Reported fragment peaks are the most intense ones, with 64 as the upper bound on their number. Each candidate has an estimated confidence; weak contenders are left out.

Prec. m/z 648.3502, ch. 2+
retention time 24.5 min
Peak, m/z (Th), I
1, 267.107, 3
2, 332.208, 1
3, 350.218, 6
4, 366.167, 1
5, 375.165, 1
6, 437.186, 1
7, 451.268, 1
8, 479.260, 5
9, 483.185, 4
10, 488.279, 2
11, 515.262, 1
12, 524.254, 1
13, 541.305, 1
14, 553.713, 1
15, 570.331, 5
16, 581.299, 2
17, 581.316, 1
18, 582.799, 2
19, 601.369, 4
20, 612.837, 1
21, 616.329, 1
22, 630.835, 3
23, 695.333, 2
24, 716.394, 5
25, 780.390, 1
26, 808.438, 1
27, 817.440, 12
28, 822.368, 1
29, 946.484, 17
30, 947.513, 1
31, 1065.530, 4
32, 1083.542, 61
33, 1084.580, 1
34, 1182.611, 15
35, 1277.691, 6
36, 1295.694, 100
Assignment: LVHETDLALER
Probability: 0.99
PTMs: none
Elemental formula: C56H94N16O19
Monoisotopic mass: 1294.6881 Da
Precursor error: -1.7 ppm
Share of listed intensity explained: 88%
Backbone bonds with an ion: 7 of 10
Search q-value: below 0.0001
Protein match: Gluconate kinase (CCNA_00968, A0A0H3C6T3)
Location: 180-190
Measured neutral mass: 1294.686 Da
Fragment ions: 267.11 (internal HE), 332.21 (b3-H2O), 350.22 (b3), 451.27 (a4), 479.26 (b4), 483.19 (internal HETD), 488.28 (y4), 582.80 (y10-H2O++), 601.37 (y5), 695.33 (b6), 716.39 (y6), 817.44 (y7), 946.48 (y8), 1065.53 (y9-H2O), 1083.54 (y9), 1182.61 (y10), 1295.69 (precursor)

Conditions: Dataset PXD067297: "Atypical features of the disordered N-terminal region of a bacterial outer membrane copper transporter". Organism(s): Caulobacter vibrioides NA1000. Digestion was done with trypsin. Measurements were performed with timsTOF Pro as the instrument.